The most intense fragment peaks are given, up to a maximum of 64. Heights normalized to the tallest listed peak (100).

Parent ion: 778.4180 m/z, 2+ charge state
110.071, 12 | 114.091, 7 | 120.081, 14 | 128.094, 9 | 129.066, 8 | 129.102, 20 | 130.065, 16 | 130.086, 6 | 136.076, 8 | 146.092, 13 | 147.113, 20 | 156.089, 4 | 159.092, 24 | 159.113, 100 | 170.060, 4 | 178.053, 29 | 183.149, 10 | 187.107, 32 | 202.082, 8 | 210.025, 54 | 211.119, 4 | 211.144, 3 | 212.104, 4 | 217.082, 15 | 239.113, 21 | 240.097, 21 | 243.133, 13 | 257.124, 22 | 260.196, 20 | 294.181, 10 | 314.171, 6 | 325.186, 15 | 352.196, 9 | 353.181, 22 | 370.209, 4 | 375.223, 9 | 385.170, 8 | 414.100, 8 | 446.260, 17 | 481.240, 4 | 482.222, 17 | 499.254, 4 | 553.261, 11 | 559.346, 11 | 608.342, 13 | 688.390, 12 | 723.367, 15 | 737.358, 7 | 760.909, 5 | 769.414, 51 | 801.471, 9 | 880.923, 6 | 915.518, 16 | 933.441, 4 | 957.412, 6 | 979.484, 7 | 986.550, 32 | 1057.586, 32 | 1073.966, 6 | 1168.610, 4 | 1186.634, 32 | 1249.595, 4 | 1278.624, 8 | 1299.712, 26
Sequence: QQIEAANLEIADLK (near certain)
PTMs: none; Elemental formula: C67H114N18O24; Calculated monoisotopic mass: 1554.8253 Da; Error: -2.5 ppm; Share of listed intensity explained: 51%; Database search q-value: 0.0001; Neutral mass: 1554.821 Da
Assignments:
mz,ion
147.113,y1
260.196,y2
375.223,y3
446.260,y4
559.346,y5
688.390,y6
801.471,y7
915.518,y8
986.550,y9
1057.586,y10
1186.634,y11
1299.712,y12
257.124,b2
370.209,b3
499.254,b4
129.102,y1-H2O
130.086,y1-NH3
1168.610,y11-H2O
239.113,b2-H2O
240.097,b2-NH3
352.196,b3-H2O
353.181,b3-NH3
481.240,b4-H2O
482.222,b4-NH3
553.261,b5-NH3
737.358,b7-H2O
979.484,b9-H2O
1278.624,b12-H2O
769.414,precursor-H2O 2+
243.133,internal-IE
314.171,internal-IEA

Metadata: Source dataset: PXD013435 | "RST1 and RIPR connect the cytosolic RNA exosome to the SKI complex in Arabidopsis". The sample under study is from Arabidopsis thaliana. Sample conditions: strain: Col-0; material: flower buds. Enzymatic digestion was performed using trypsin. Mass spectrometer: Q Exactive.